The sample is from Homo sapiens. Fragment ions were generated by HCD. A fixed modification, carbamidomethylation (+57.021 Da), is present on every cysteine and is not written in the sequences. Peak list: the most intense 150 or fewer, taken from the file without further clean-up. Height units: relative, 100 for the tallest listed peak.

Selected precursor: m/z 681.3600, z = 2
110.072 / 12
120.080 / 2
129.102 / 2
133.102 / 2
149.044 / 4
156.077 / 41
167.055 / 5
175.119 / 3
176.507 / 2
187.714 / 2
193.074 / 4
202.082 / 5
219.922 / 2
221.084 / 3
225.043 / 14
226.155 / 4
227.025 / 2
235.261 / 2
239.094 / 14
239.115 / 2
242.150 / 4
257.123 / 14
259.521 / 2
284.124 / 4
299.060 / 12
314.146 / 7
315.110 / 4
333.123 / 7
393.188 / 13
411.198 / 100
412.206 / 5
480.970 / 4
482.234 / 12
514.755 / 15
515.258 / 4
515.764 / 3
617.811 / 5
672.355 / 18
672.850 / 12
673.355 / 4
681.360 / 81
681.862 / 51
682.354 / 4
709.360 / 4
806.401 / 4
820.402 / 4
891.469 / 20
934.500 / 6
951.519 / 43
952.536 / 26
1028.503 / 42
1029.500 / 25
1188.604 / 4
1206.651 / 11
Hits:
  KPADLQNLAPGTH	near certain
Theoretical neutral mass: 1360.7099 Da
Explained intensity: 62%
From protein: Chloride intracellular channel protein 4 (CLIC4, Q9Y696)
Protein positions: 62-74
Neutral mass: 1360.705 Da
Residues the ladder does not order: K1-P2, A3-Q6, N7-L8
Ion assignments: 156.08 y1, 257.12 y2, 314.15 y3, 411.20 y4, 482.23 y5, 709.36 y7, 226.16 b2, 951.52 b9, 1206.65 b12, 239.12 y2-H2O, 393.19 y4-H2O, 820.40 y8-NH3, 934.50 b9-NH3, 672.36 precursor-H2O^2, 681.36 precursor^2, 242.15 internal LQ, 284.12 internal PAD, 110.07 H immonium, 412.21 y4 isotope, 681.86 precursor^2 isotope